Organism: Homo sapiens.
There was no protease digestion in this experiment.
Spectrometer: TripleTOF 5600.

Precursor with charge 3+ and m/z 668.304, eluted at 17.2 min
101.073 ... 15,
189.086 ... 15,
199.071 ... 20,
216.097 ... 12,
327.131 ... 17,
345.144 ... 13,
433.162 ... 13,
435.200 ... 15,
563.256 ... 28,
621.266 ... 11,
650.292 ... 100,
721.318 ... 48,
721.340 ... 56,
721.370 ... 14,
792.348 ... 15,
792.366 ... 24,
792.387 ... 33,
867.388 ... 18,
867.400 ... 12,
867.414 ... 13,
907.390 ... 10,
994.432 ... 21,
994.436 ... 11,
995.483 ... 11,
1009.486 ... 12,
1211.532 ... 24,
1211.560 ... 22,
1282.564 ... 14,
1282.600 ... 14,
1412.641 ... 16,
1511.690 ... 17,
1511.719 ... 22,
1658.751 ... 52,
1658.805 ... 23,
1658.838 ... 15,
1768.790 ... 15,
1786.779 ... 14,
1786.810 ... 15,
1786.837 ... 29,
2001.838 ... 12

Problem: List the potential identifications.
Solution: DTQFVRFDSDAASQRME
Estimated probability: 0.99

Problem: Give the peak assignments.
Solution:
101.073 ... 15 [n/a],
189.086 ... 15 [a2],
199.071 ... 20 [b2-H2O],
216.097 ... 12 [int(SQ)],
327.131 ... 17 [b3-H2O],
345.144 ... 13 [b3],
433.162 ... 13 [n/a],
435.200 ... 15 [y3],
563.256 ... 28 [y4],
621.266 ... 11 [n/a],
650.292 ... 100 [y5],
721.318 ... 48 [n/a],
721.340 ... 56 [y6],
721.370 ... 14 [n/a],
792.348 ... 15 [n/a],
792.366 ... 24 [y7],
792.387 ... 33 [n/a],
867.388 ... 18 [n/a],
867.400 ... 12 [n/a],
867.414 ... 13 [n/a],
907.390 ... 10 [y8],
994.432 ... 21 [y9],
994.436 ... 11 [n/a],
995.483 ... 11 [n/a],
1009.486 ... 12 [b8],
1211.532 ... 24 [b10],
1211.560 ... 22 [n/a],
1282.564 ... 14 [b11],
1282.600 ... 14 [n/a],
1412.641 ... 16 [y12],
1511.690 ... 17 [y13],
1511.719 ... 22 [n/a],
1658.751 ... 52 [y14],
1658.805 ... 23 [n/a],
1658.838 ... 15 [n/a],
1768.790 ... 15 [y15-H2O],
1786.779 ... 14 [n/a],
1786.810 ... 15 [y15],
1786.837 ... 29 [n/a],
2001.838 ... 12 [n/a]

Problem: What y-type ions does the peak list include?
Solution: y3, y4, y5, y6, y7, y8, y9, y12, y13, y14 and y15.